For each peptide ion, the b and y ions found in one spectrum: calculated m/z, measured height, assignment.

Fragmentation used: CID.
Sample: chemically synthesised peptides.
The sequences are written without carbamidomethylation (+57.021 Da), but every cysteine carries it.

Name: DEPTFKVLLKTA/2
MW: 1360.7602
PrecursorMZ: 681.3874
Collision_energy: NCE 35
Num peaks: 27
191.103 1 y2+
245.077 3 b2+
319.198 6 y3+
342.130 1 b3+
409.208 1 b7++
432.282 4 y4+
443.177 1 b4+
460.302 1 y8++
465.750 1 b8++
510.826 1 y9++
522.292 1 b9++
545.366 4 y5+
559.353 100 y10++
586.340 4 b10++
590.246 2 b5+
623.874 50 y11++
636.864 35 b11++
644.434 5 y6+
718.341 1 b6+
772.529 7 y7+
817.409 6 b7+
919.598 5 y8+
930.493 9 b8+
1020.645 3 y9+
1043.577 26 b9+
1117.698 8 y10+
1171.672 15 b10+

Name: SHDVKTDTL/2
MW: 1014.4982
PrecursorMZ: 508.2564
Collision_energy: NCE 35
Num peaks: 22
225.098 70 b2+
233.150 11 y2+
284.148 1 b5++
289.163 1 y5++
334.672 1 b6++
338.697 1 y6++
340.125 23 b3+
348.177 1 y3+
392.185 12 b7++
396.211 1 y7++
439.194 17 b4+
442.709 20 b8++
449.224 3 y4+
464.740 41 y8++
567.289 4 b5+
577.319 16 y5+
668.336 4 b6+
676.388 31 y6+
783.363 18 b7+
791.415 100 y7+
884.411 3 b8+
928.473 1 y8+

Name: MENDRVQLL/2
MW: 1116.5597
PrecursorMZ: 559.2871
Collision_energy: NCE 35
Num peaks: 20
245.186 24 y2+
261.090 9 b2+
372.224 1 y6++
373.169 6 b6++
373.245 6 y3+
375.133 1 b3+
429.246 4 y7++
437.198 21 b7++
472.313 5 y4+
490.160 2 b4+
493.740 100 b8++
493.767 100 y8++
628.414 3 y5+
646.261 8 b5+
743.441 4 y6+
745.330 19 b6+
857.484 19 y7+
873.388 54 b7+
986.472 9 b8+
986.527 9 y8+

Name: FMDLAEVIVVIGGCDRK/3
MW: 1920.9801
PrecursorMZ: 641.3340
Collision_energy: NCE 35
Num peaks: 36
279.116 4 b2+
289.639 1 y4++
303.214 1 y2+
318.150 1 y5++
394.143 4 b3+
403.203 1 y7++
418.241 1 y3+
502.271 1 y9++
507.227 2 b4+
558.813 1 y10++
578.264 2 b5+
578.271 2 y4+
608.348 1 y11++
635.293 1 y5+
672.869 5 y12++
692.314 1 y6+
707.307 1 b6+
708.387 20 y13++
764.929 11 y14++
805.398 1 y7+
806.375 1 b7+
822.443 100 y15++
887.963 10 y16++
888.445 10 b16++
904.467 1 y8+
919.459 1 b8+
1003.535 1 y9+
1018.528 1 b9+
1116.619 1 y10+
1117.596 1 b10+
1215.688 1 y11+
1230.680 1 b11+
1287.702 1 b12+
1344.723 1 b13+
1344.730 1 y12+
1504.754 1 b14+

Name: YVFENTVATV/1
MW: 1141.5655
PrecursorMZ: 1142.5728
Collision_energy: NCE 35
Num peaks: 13
389.239 1 y4+
410.207 4 b3+
490.287 5 y5+
539.250 9 b4+
604.330 2 y6+
653.293 16 b5+
733.373 5 y7+
754.341 30 b6+
853.409 86 b7+
880.441 15 y8+
924.446 67 b8+
979.509 2 y9+
1025.494 100 b9+

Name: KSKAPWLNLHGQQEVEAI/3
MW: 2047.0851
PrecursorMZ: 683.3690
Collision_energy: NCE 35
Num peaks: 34
203.139 3 y2+
208.137 1 b4++
216.134 2 b2+
332.182 2 y3+
344.229 2 b3+
406.245 1 b7++
415.266 1 b4+
431.250 1 y4+
463.266 1 b8++
512.319 1 b5+
519.808 1 b9++
560.293 1 y5+
562.291 2 y10++
588.338 5 b10++
619.312 3 y11++
688.351 1 y6+
698.398 1 b6+
744.907 9 b13++
809.428 23 b14++
811.482 3 b7+
816.410 1 y7+
817.420 1 y14++
852.939 2 y15++
858.963 56 b15++
873.431 2 y8+
923.484 100 b16++
925.525 4 b8+
959.003 82 b17++
1010.490 1 y9+
1038.609 1 b9+
1123.574 1 y10+
1175.668 1 b10+
1232.690 1 b11+
1237.617 1 y11+

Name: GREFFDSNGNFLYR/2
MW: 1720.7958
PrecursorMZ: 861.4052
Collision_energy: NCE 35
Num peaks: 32
338.182 3 y2+
343.172 2 b3+
442.225 1 y7++
451.266 3 y3+
477.209 1 b8++
490.241 2 b4+
543.254 1 y9++
562.741 1 b10++
598.335 4 y4+
616.788 3 y10++
636.276 1 b11++
637.309 3 b5+
690.323 1 y11++
692.818 1 b12++
712.378 3 y5+
752.336 99 b6+
769.399 7 y6+
774.349 1 b13++
832.894 3 y13++
839.368 4 b7+
883.442 4 y7+
953.411 9 b8+
970.474 100 y8+
1010.433 2 b9+
1085.501 11 y9+
1124.476 6 b10+
1232.569 14 y10+
1271.544 4 b11+
1379.638 7 y11+
1384.628 6 b12+
1508.680 5 y12+
1547.691 8 b13+

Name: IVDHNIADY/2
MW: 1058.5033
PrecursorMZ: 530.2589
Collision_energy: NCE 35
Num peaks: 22
182.081 35 y1+
213.160 3 b2+
233.126 2 b4++
290.148 1 b5++
297.108 65 y2+
328.187 1 b3+
346.690 2 b6++
368.145 15 y3+
382.208 3 b7++
424.183 1 y7++
439.722 62 b8++
465.246 3 b4+
473.717 1 y8++
481.229 1 y4+
579.289 3 b5+
595.272 1 y5+
692.373 36 b6+
732.331 1 y6+
763.410 100 b7+
847.358 12 y7+
878.437 96 b8+
946.427 1 y8+

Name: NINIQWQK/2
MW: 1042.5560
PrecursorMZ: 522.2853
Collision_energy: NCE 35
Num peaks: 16
147.113 1 y1+
228.134 23 b2+
275.171 2 y2+
295.158 1 y4++
342.177 8 b3+
408.722 1 y6++
455.261 14 b4+
461.251 14 y3+
465.264 6 y7++
583.320 5 b5+
589.309 24 y4+
702.393 14 y5+
769.399 3 b6+
816.436 100 y6+
897.458 8 b7+
929.520 1 y7+

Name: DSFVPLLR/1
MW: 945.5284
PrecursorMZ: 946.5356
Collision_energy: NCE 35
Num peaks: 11
288.203 1 y2+
350.135 1 b3+
401.287 1 y3+
449.203 1 b4+
498.340 4 y4+
546.256 1 b5+
597.408 1 y5+
659.340 1 b6+
744.477 2 y6+
772.424 1 b7+
831.509 100 y7+

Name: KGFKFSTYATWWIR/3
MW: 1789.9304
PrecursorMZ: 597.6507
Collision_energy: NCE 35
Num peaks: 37
175.119 3 y1+
186.124 1 b2+
231.147 1 b4++
288.203 11 y2+
330.684 6 y4++
333.192 4 b3+
348.197 1 b6++
381.208 11 y5++
416.727 3 y6++
461.287 9 b4+
474.282 51 y3+
480.253 9 b8++
498.259 10 y7++
515.771 10 b9++
548.782 13 y8++
566.295 17 b10++
592.298 1 y9++
608.355 3 b5+
659.335 12 b11++
660.362 48 y4+
665.833 1 y10++
695.388 7 b6+
729.880 2 y11++
752.375 8 b12++
761.409 53 y5+
796.435 8 b7+
803.414 4 y12++
808.917 6 b13++
831.925 100 y13++
832.446 100 y6+
959.499 6 b8+
995.510 7 y7+
1030.536 8 b9+
1096.557 2 y8+
1131.583 2 b10+
1183.589 1 y9+
1330.658 1 y10+

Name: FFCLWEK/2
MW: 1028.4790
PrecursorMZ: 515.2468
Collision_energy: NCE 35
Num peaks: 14
147.113 1 y1+
276.155 3 y2+
288.163 1 y4++
295.144 18 b2+
368.178 3 y5++
441.713 5 y6++
455.175 11 b3+
462.235 10 y3+
568.259 3 b4+
575.319 14 y4+
735.349 100 y5+
754.338 3 b5+
882.418 11 y6+
883.381 8 b6+

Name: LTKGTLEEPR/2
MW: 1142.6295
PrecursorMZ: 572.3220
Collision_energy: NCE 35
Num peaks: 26
175.119 3 y1+
215.139 3 b2+
251.155 1 b5++
272.172 60 y2+
307.697 1 b6++
322.174 1 y5++
343.234 3 b3+
372.219 1 b7++
372.698 1 y6++
400.255 5 b4+
401.209 11 y7++
401.214 11 y3+
465.256 100 y8++
485.266 1 b9++
501.303 5 b5+
515.780 33 y9++
530.257 14 y4+
614.387 6 b6+
643.341 15 y5+
743.430 8 b7+
744.389 17 y6+
801.410 91 y7+
872.472 34 b8+
929.505 14 y8+
969.525 1 b9+
1030.553 1 y9+

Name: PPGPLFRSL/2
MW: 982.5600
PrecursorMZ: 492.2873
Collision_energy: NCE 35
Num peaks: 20
195.113 2 b2+
219.134 1 y2+
252.134 2 b3+
318.197 1 y5++
349.187 1 b4+
366.724 20 y6++
375.235 2 y3+
383.224 6 b7++
395.235 3 y7++
426.740 3 b8++
443.761 100 y8++
462.271 2 b5+
522.303 9 y4+
609.340 1 b6+
635.388 5 y5+
732.440 10 y6+
765.441 1 b7+
789.462 19 y7+
852.473 1 b8+
886.515 16 y8+